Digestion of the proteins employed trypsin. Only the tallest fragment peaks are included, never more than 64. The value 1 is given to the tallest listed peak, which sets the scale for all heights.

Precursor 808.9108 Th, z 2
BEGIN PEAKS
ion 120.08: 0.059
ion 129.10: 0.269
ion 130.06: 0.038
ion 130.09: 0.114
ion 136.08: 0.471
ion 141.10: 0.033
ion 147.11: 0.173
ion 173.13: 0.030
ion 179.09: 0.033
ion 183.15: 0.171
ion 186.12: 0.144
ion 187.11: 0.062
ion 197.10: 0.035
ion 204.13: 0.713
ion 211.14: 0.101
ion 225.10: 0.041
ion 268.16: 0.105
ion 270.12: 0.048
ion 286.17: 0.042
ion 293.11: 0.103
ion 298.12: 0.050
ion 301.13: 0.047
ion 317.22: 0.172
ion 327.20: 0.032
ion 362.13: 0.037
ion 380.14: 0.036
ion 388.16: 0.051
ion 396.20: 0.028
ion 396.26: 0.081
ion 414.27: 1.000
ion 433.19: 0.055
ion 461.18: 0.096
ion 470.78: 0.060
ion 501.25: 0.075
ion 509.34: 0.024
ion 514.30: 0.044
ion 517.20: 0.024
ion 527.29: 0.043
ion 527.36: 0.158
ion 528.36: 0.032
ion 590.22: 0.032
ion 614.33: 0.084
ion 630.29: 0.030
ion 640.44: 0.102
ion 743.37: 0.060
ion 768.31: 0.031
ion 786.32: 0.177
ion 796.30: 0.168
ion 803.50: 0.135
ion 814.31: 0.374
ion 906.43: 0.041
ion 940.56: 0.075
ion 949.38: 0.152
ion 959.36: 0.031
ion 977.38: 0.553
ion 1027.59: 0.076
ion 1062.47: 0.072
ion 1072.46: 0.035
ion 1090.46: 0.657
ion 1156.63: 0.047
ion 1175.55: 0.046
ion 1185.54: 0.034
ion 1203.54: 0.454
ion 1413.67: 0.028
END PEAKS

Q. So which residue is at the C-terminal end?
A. K, that is, lysine.

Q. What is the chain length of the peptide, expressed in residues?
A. Residue count: 13.

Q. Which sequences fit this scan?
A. (pyro)-QWYESHYLLPLGK, 99%

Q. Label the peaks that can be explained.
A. 147.11 (y1), 204.13 (y2), 317.22 (y3), 414.27 (y4), 640.44 (y6), 803.50 (y7), 940.56 (y8), 470.78 (y8++), 1027.59 (y9), 514.30 (y9++), 1156.63 (y10), 298.12 (b2), 461.18 (b3), 590.22 (b4), 814.31 (b6), 977.38 (b7), 1090.46 (b8), 1203.54 (b9), 1413.67 (b11), 129.10 (y1-H2O), 130.09 (y1-NH3), 186.12 (y2-H2O), 187.11 (y2-NH3), 396.26 (y4-H2O), 796.30 (b6-H2O), 959.36 (b7-H2O), 1072.46 (b8-H2O), 1185.54 (b9-H2O), 270.12 (a2), 433.19 (a3), 786.32 (a6), 949.38 (a7), 1062.47 (a8), 1175.55 (a9), 183.15 (int(LP-CO)), 197.10 (int(SH-CO)), 211.14 (int(LP)), 225.10 (int(SH)), 268.16 (int(PLG)), 293.11 (int(YE)), 301.13 (int(HY)), 362.13 (int(YES-H2O)), 380.14 (int(YES)), 388.16 (int(SHY)), 501.25 (int(SHYL)), 517.20 (int(YESH)), 527.29 (int(HYLL)), 136.08 (imm. Y)

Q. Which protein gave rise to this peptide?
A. 40S ribosomal protein S8 (AaeL_AAEL008103, Q0IER4, Aedes aegypti), residues 111 to 123.

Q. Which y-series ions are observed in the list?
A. y1, y2, y3, y4, y6, y7, y8, y9 and y10.

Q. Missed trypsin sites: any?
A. Missed sites: 0.

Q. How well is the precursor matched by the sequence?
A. Error +2.2 ppm vs. calculated m/z 808.9090.